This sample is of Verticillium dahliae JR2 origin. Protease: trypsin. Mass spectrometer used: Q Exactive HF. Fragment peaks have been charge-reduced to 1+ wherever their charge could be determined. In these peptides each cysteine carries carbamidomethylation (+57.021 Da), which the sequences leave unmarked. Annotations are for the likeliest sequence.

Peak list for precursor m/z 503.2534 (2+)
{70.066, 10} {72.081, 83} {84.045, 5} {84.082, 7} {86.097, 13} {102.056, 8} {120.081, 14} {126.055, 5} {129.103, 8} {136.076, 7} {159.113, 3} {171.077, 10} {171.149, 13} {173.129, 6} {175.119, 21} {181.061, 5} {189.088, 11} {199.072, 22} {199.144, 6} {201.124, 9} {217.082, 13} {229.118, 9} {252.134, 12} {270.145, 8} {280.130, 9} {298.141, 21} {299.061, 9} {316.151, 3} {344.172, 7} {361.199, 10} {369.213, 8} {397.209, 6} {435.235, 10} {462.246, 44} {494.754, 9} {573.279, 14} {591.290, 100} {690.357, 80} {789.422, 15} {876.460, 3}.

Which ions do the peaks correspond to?
  175.119 y1
  361.199 y2
  462.246 y3
  591.290 y4
  690.357 y5
  789.422 y6
  876.460 y7
  217.082 b2
  316.151 b3
  344.172 y2-NH3
  573.279 y4-H2O
  199.072 b2-H2O
  298.141 b3-H2O
  397.209 b4-H2O
  102.056 a1
  189.088 a2
  171.149 int(VV-CO)
  199.144 int(VV)
  201.124 int(VE-CO)
  229.118 int(VE)
  72.081 Imm-V
  84.045 Imm-E-H2O

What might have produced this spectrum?
ESVVETWR - almost certain

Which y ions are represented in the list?
y1, y2, y3, y4, y5, y6 and y7.